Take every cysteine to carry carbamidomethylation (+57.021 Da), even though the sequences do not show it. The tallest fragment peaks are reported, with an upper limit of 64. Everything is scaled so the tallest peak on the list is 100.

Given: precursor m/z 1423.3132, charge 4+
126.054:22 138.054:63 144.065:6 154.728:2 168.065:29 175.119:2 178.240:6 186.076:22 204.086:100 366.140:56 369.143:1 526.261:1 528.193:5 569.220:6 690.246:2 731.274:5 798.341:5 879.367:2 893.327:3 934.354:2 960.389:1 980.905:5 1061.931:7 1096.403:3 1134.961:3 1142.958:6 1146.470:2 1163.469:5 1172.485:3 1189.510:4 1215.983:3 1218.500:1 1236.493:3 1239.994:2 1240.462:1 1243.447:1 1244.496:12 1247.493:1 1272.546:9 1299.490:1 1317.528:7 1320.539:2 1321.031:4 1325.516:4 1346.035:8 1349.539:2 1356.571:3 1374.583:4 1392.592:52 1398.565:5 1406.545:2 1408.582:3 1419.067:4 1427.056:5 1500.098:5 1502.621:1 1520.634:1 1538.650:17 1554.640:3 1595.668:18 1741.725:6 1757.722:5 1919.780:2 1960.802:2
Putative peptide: no reliable match
Measured neutral mass: 5689.224 Da

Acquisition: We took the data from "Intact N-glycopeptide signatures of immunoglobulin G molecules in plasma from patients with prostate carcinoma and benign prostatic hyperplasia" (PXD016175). Recorded for this sample: organism: Homo sapiens; material: blood plasma, purified IgG; clinical group: benign prostatic hyperplasia; extract: HILIC N-glycopeptide enrichment. The sample was digested using trypsin. MS2 spectra: HCD, acquired on Orbitrap Fusion Lumos.